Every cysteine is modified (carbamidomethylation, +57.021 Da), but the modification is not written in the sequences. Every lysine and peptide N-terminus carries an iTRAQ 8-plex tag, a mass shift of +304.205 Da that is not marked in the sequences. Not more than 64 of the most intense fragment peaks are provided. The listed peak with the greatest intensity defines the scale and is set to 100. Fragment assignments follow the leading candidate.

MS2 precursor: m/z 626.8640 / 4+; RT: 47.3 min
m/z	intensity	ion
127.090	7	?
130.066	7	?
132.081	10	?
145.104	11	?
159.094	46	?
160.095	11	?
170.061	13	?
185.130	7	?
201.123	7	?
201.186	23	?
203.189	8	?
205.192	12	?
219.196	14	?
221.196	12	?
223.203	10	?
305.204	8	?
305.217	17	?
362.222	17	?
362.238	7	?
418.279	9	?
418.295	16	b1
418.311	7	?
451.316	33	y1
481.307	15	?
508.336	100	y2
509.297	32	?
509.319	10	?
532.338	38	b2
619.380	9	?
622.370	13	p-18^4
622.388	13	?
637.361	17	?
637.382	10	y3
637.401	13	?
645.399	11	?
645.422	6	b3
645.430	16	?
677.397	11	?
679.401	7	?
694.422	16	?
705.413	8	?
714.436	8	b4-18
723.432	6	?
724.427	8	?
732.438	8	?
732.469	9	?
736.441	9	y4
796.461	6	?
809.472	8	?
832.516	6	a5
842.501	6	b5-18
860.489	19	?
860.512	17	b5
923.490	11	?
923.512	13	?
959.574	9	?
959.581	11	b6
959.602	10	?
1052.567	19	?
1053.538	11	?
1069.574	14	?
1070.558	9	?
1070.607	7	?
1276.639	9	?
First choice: INISQVIAVVGQQNVEGK - near certain
Modified residues: only the fixed ones
Formula: C96[13C]14H190N30[15N]2O33
Error: -12.5 ppm
Bond coverage: 9 of 17
Neutral mass: 2503.427 Da
Order not shown by the fragments: S4-Q5, I7-N14

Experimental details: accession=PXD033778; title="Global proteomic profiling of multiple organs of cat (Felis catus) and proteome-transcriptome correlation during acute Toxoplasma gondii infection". The sample material stems from Felis catus. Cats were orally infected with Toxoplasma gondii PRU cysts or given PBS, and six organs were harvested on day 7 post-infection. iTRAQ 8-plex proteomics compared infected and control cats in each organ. Sample details: time: 7 days post-infection. Enzyme used for proteolysis: trypsin. MS used: TripleTOF 5600.